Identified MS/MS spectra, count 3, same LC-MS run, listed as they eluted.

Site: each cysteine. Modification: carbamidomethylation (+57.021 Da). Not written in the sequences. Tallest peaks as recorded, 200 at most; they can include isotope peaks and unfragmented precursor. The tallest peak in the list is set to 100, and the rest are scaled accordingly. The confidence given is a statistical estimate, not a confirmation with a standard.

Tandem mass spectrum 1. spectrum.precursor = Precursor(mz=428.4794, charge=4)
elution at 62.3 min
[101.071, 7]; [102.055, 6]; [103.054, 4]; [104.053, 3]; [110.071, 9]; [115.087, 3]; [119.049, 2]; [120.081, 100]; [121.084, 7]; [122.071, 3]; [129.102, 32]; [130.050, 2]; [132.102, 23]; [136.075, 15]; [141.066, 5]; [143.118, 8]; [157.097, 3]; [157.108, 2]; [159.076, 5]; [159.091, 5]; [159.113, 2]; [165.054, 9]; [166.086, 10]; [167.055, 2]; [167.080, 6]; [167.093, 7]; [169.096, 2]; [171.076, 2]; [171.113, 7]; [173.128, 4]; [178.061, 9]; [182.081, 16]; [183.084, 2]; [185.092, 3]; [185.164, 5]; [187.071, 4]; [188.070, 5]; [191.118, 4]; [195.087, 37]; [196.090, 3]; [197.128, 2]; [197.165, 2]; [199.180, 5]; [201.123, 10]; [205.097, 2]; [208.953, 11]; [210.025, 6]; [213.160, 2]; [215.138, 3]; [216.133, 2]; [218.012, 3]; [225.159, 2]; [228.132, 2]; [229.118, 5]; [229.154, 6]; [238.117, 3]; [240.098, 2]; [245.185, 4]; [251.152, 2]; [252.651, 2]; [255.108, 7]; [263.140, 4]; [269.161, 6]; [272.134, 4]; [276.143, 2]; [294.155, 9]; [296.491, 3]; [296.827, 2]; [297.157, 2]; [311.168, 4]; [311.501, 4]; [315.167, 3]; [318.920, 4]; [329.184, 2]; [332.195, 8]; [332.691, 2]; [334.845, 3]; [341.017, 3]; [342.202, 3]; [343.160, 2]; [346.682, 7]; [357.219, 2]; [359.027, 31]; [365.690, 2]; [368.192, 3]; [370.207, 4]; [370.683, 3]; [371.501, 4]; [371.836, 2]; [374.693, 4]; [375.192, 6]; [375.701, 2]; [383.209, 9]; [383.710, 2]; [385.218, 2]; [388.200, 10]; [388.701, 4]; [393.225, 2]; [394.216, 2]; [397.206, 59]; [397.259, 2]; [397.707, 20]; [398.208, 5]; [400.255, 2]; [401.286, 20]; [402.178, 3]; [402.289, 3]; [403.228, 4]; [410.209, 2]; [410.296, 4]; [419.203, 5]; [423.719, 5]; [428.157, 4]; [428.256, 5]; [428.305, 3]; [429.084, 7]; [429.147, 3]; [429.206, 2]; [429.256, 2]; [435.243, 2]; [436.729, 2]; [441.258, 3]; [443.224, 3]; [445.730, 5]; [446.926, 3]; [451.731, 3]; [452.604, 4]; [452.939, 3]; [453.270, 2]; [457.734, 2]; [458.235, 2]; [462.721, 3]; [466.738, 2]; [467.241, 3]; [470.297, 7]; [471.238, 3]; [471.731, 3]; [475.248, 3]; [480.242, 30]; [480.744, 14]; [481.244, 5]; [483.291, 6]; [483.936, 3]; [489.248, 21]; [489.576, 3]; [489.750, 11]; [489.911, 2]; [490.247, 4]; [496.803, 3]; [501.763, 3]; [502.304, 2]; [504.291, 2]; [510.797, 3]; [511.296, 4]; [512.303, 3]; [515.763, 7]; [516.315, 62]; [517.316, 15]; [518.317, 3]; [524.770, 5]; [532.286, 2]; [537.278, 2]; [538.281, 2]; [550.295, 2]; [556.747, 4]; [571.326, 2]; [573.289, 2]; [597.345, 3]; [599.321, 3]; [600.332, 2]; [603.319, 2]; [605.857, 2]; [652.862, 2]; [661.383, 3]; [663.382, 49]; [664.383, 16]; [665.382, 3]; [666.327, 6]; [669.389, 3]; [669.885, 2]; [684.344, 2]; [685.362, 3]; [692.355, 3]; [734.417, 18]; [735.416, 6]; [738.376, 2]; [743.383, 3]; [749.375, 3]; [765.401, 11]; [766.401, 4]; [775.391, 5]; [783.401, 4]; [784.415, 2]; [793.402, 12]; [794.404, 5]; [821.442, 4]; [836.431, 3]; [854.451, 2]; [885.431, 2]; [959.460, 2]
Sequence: GHVQRGGTPSAFDRIL
Assignment confidence: 0.99
PTMs: none; Molecular formula: C74H119N25O22; Intensity explained: 55%; Bond coverage: 11 of 15; Observed mass: 1709.888 Da
Fragment annotation: immonium F 120.081, y4 516.315, b8++ 397.206, y5 663.382, b2 195.087, b10-H2O++ 480.242, y1 132.102, b10++ 489.248, b8++ M+1 397.707, y3 401.286, y6 734.417, y5 M+1 664.383, y4 M+1 517.316, b10-H2O++ M+1 480.744, b8 793.402, b10++ M+1 489.750, b8-H2O++ 388.200, immonium H 110.071, b3 294.155, y5++ 332.195, immonium Q 101.071, immonium F M+1 121.084, b7++ 346.682, a2 167.093, b11-H2O++ 515.763, PS-H2O internal 167.080, y6 M+1 735.416, FDR internal 419.203, b8++ M+2 398.208, b8-H2O 775.391, b10-H2O++ M+2 481.244, GT-H2O internal 141.066, b9++ 445.730, b8 M+1 794.404, GT internal 159.076, b11++ 524.770, b8-H2O++ M+1 388.701, y7 821.442, DR internal 272.134, y2 245.185, b14+++ M+2 490.247, PS-CO internal 157.097, y5 M+2 665.382, y3 M+1 402.289, b14+++ 489.576, b7 692.355, b2 M+1 196.090, PS internal 185.092, y4 M+2 518.317, y9-NH3++ 501.763, VQRG internal 441.258, b9-H2O++ 436.729, GTPS internal 343.160, b14+++ M+1 489.911, FDRI internal 532.286, VQ internal 228.132, b3-H2O 276.143, DRI internal 385.218

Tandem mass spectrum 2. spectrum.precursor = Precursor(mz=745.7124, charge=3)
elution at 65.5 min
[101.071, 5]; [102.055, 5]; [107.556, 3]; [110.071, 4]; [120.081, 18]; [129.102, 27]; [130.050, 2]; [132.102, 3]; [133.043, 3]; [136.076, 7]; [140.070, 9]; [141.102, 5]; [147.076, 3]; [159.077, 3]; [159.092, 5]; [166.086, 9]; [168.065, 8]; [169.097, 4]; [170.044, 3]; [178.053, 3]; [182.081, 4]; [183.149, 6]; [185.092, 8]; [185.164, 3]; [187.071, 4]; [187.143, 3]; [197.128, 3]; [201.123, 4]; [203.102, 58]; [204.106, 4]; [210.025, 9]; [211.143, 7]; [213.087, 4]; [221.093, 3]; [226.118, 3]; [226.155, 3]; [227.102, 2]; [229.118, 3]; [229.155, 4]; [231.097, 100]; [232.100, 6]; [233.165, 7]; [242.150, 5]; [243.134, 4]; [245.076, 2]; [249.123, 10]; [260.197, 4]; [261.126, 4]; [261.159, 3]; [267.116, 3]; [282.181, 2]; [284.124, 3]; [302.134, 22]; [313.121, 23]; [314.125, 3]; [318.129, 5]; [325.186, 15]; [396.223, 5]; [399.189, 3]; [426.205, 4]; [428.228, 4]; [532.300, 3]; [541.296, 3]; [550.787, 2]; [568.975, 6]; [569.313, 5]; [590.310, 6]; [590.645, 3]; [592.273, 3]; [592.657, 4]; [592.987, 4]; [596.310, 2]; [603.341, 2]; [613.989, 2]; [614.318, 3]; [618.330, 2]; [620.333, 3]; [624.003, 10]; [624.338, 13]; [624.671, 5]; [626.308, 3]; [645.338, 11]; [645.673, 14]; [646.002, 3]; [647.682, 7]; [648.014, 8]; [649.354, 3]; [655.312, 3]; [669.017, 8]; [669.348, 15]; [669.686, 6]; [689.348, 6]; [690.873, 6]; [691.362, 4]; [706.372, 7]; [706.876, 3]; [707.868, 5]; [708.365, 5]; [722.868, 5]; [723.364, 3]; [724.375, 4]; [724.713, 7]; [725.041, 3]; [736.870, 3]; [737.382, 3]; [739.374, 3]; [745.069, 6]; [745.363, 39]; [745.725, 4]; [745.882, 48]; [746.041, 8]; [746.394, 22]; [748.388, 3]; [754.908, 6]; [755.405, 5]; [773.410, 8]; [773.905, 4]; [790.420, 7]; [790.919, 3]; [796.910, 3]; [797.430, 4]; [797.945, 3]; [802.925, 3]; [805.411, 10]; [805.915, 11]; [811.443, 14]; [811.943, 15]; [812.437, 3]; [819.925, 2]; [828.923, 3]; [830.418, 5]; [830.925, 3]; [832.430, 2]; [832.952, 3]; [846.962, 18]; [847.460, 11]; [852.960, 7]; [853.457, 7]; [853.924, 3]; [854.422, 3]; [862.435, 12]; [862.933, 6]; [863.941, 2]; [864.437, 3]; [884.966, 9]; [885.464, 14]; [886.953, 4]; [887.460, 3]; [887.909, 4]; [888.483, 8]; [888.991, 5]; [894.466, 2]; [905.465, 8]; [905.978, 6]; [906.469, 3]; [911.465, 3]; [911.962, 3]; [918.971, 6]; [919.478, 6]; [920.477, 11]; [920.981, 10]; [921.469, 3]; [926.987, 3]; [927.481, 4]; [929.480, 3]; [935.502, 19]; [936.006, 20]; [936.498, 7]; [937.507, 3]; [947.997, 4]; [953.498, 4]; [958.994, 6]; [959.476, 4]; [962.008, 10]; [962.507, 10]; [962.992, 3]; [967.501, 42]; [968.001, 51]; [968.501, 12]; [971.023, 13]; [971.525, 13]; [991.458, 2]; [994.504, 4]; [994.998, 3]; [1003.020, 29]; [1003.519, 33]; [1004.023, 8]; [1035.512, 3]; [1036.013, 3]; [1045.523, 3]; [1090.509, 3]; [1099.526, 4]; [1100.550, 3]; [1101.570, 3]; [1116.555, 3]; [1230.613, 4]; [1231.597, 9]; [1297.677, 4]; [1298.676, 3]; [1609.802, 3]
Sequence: TEAPLNPKANREKMTQIM(+15.99)F
Assignment confidence: 0.90
PTMs: oxidation on M18; Molecular formula: C96H159N27O30S2; Intensity explained: 51%; Bond coverage: 9 of 18; Observed mass: 2234.115 Da
Fragment annotation: b2 231.097, a2 203.102, y16++ M+1 968.001, y16++ 967.501, y17++ M+1 1003.519, y17++ 1003.020, y2 313.121, b3 302.134, y16-CH4SO++ M+1 936.006, y16-CH4SO++ 935.502, immonium F 120.081, y17+++ M+1 669.348, PLN internal 325.186, y16+++ M+1 645.673, y17-CH4SO++ M+1 971.525, y17-CH4SO++ 971.023, y14++ 862.435, y16++ M+2 968.501, y16+++ 645.338, y13++ M+1 805.915, y2-CH4SO 249.123, b17++ 962.008, y13++ 805.411, b17++ M+1 962.507, y1 166.086, y17++ M+2 1004.023, y17+++ 669.017, y13-CH4SO++ 773.410, b16++ 905.465, PL internal 211.143, parent-CH4SO+++ M+1 724.713, y15++ M+1 919.478, b2 M+1 232.100, y15++ 918.971, y16-NH3++ 958.994, y14++ M+1 862.933, PL-CO internal 183.149, y17+++ M+2 669.686, AP-CO internal 141.102, immonium Q 101.071, QI internal 242.150, APLN internal 396.223, immonium E 102.055, y13-CH4SO++ M+1 773.905, b17-NH3++ 953.498, b2-H2O 213.087, y17-NH3++ 994.504, a2 M+1 204.106, y3 426.205, AP internal 169.097, IM(+15.99) internal 261.126, parent-CH4SO+++ 724.375, b3-H2O 284.124, y16+++ M+2 646.002, b4 399.189, PK internal 226.155, y2 M+1 314.125, y14-NH3++ 853.924, y5 655.312, parent-CH4SO+++ M+2 725.041, b6 626.308, y17-NH3++ M+1 994.998, y13 1609.802, y14-NH3++ M+1 854.422, APL internal 282.181, b15-H2O++ 832.430

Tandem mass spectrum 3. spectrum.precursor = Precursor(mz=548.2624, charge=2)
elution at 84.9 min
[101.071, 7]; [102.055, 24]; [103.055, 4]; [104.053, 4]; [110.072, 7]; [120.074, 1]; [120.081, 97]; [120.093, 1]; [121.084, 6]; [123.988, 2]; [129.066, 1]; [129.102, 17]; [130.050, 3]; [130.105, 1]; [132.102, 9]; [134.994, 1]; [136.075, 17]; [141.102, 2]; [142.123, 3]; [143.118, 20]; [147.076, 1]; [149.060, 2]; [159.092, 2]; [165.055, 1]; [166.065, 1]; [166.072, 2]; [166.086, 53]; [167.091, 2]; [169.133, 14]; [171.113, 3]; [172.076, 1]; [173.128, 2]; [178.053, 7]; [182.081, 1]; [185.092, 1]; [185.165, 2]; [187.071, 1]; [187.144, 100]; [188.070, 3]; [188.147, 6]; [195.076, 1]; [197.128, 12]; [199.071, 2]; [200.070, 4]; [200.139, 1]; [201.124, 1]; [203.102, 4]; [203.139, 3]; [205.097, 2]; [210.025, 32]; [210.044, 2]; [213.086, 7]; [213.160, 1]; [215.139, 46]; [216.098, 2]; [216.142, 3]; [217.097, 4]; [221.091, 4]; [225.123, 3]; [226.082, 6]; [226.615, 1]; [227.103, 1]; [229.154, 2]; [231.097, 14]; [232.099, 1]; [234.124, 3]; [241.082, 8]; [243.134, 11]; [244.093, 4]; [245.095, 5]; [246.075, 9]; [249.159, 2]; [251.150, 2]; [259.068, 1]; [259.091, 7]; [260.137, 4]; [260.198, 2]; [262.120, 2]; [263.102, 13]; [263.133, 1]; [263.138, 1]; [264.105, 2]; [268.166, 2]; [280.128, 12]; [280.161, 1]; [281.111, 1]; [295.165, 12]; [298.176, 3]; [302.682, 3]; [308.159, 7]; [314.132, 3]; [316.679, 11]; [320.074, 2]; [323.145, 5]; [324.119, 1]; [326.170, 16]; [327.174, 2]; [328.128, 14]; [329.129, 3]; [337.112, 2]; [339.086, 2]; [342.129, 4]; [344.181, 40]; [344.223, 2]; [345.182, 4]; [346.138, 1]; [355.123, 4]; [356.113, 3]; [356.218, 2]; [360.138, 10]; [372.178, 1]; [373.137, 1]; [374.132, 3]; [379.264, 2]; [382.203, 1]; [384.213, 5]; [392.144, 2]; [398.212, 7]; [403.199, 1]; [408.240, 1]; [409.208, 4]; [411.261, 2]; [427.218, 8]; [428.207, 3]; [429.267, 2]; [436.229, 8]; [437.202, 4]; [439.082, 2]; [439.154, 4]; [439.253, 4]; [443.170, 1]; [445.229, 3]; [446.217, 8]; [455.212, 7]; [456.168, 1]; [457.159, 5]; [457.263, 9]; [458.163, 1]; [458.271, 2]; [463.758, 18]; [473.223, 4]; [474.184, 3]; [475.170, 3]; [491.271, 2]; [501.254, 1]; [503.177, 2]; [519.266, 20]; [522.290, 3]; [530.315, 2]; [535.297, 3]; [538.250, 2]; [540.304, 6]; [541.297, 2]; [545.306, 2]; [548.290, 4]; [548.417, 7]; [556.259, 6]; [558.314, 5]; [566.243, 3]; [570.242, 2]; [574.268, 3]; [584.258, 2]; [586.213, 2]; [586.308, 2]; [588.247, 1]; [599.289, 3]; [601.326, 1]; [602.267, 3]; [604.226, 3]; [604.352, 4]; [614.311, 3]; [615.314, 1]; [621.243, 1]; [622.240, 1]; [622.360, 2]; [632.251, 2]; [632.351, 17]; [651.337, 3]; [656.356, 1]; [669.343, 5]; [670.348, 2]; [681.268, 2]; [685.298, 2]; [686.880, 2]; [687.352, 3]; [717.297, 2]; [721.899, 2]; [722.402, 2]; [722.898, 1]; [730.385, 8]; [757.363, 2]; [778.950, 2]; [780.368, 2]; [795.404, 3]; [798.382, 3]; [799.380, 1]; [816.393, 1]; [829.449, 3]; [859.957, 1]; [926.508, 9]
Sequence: TIELTEENF
Assignment confidence: 0.99
PTMs: none; Molecular formula: C48H74N10O19; Intensity explained: 50%; Bond coverage: 7 of 8; Observed mass: 1094.510 Da
Fragment annotation: a2 187.144, immonium F 120.081, y1 166.086, b2 215.139, b3 344.181, immonium E 102.055, b3-H2O 326.170, TE internal 231.097, y2-NH3 263.102, y2 280.128, b2-H2O 197.128, IE internal 243.134, TEE internal 360.138, b4 457.263, EE-H2O internal 241.082, TE-H2O internal 213.086, EE internal 259.091, EN-H2O internal 226.082, a2 M+1 188.147, b5-H2O 540.304, immonium F M+1 121.084, b6-H2O 669.343, b5 558.314, ELTE internal 473.223, EEN-H2O internal 355.123, b4-H2O 439.253, EN internal 244.093, TEE-H2O internal 342.129, TE-CO internal 203.102, b3 M+1 345.182, b7-H2O 798.382, IE-H2O internal 225.123, b6 687.352, b2 M+1 216.142, TEEN internal 474.184, y1 M+1 167.091, a4 429.267, b6-H2O M+1 670.348, y3-NH3 392.144, EN-CO internal 216.098, IEL internal 356.218, y2-H2O 262.120, b3-H2O M+1 327.174, b4 M+1 458.271, y2-NH3 M+1 264.105, a5 530.315, b7-H2O M+1 799.380, b7 816.393, EEN internal 373.137, TE internal M+1 232.099, y5-NH3 622.240

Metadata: Organism(s): Homo sapiens. Sarkosyl-insoluble filaments, HFIP disassembly, urea, reduction/alkylation, chymotrypsin digestion, STAGE-tip fractionation (5-60% MeCN), nanoLC C18, Q Exactive Plus, DDA top15. Conditions of this sample: material: prefrontal cortex, sarkosyl-insoluble filament extract; clinical group: FTLD-TDP type C; extract: sarkosyl-insoluble, chymotrypsin digest; fraction: 1. The enzyme used for digestion was chymotrypsin. Run on Q Exactive Plus, fragmented with HCD.